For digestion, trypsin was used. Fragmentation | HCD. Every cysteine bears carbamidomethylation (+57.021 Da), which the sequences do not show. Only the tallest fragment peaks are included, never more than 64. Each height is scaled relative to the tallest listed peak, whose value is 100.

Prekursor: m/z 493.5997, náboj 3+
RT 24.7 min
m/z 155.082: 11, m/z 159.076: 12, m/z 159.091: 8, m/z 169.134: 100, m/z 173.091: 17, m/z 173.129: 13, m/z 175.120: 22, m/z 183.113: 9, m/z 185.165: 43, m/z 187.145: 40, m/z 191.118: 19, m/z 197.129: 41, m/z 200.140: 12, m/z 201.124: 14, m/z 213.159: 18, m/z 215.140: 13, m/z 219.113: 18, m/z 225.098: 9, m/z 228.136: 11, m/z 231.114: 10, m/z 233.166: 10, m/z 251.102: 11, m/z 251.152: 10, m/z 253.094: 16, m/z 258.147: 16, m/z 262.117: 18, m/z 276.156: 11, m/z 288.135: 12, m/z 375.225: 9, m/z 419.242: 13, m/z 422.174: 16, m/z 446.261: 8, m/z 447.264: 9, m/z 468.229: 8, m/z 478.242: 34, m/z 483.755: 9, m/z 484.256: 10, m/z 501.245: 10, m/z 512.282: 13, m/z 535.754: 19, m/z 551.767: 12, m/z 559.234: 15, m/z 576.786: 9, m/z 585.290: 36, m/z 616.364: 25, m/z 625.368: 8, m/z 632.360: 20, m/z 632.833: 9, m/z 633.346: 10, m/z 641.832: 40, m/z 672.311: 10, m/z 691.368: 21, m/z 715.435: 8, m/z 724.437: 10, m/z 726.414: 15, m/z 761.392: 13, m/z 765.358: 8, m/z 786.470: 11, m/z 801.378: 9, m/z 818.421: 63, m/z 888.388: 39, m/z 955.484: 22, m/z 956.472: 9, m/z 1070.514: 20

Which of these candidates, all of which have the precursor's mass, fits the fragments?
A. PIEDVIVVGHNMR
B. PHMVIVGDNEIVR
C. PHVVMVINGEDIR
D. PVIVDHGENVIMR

D, that is, PVIVDHGENVIMR.

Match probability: 99%
Marked peaks:
- 169.13: a2
- 175.12: y1
- 185.17: int. VI-CO
- 197.13: b2
- 213.16: int. VI
- 225.10: int. DH-CO
- 253.09: int. DH
- 419.24: y3
- 478.24: y8(2+)
- 535.75: y9(2+)
- 576.79: y10-NH3(2+)
- 585.29: y10(2+)
- 632.36: y5
- 632.83: y11-H2O(2+)
- 641.83: y11(2+)
- 691.37: y12(2+)
- 761.39: y6
- 801.38: y7-NH3
- 818.42: y7
- 955.48: y8
- 1070.51: y9